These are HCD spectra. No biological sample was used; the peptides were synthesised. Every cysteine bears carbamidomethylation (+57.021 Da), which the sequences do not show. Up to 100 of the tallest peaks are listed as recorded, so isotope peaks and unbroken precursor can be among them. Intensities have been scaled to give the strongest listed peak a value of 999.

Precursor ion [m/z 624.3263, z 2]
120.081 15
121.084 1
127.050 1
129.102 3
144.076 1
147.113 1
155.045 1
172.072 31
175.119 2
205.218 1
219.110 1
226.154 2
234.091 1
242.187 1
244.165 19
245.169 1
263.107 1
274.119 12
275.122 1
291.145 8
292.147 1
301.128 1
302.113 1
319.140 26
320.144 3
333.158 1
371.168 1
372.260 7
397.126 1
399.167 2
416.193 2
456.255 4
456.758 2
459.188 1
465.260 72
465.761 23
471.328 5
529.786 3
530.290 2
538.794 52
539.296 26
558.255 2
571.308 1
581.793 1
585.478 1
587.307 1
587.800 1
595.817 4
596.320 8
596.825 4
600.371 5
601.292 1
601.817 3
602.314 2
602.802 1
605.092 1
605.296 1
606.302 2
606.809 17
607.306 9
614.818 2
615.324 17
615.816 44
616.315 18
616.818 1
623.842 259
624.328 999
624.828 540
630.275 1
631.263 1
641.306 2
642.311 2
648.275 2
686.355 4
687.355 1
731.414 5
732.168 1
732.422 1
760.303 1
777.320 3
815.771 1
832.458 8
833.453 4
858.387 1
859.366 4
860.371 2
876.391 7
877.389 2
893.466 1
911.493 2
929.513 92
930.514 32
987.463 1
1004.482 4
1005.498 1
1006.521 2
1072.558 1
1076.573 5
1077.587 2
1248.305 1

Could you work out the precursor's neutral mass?
A neutral mass of 1246.638 Da follows from (m/z − 1.00728) × 2.

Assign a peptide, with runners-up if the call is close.
GNFPTMEVKPK
Confidence: 99%

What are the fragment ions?
- precursor^2, 624.33
- precursor^2+i, 624.83
- y8, 929.51
- y8^2, 465.26
- y9^2, 538.79
- precursor-NH3^2, 615.82
- y8+i, 930.51
- b2, 172.07
- y9^2+i, 539.30
- b3, 319.14
- y8^2+i, 465.76
- y2, 244.17
- precursor-NH3^2+i, 616.32
- precursor-H2O^2, 615.32
- immonium F, 120.08
- a3, 291.15
- y7, 832.46
- y3, 372.26
- b8, 876.39
- y6, 731.41
- y5, 600.37
- y9, 1076.57
- y4, 471.33
- b9, 1004.48
- b8-NH3, 859.37
- y8-H2O^2, 456.26
- y10^2, 595.82
- internal PTMEVK, 686.36
- y9-H2O^2, 529.79
- b3+i, 320.14
- y1-H2O, 129.10
- b7, 777.32
- b4-NH3, 399.17
- b8+i, 877.39
- y9-H2O^2+i, 530.29
- y8-H2O, 911.49
- b4, 416.19
- internal PTMEV, 558.26
- y2-H2O, 226.15
- b8-NH3+i, 860.37
- b6, 648.28
- y8-H2O^2+i, 456.76
- y10-NH3^2, 587.31
- y6+i, 732.42
- b7-NH3, 760.30
- b2-NH3, 155.05
- precursor-NH3^2+2i, 616.82
- y1, 147.11
- internal PTMEVK+i, 687.36
- b6-H2O, 630.28
- b9-NH3, 987.46
- y2+i, 245.17
- b3-NH3, 302.11
- b8-H2O, 858.39
- immonium F+i, 121.08
- b3-H2O, 301.13
- internal PTME, 459.19
- a3+i, 292.15
- a2, 144.08

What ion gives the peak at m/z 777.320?
m/z 777.320 represents b7, namely the first 7 residues (GNFPTME), charge 1+.

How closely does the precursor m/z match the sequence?
With a calculated m/z of 624.3263, the error comes to 0.0 ppm.

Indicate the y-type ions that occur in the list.
y1, y2, y3, y4, y5, y6, y7, y8, y9 and y10.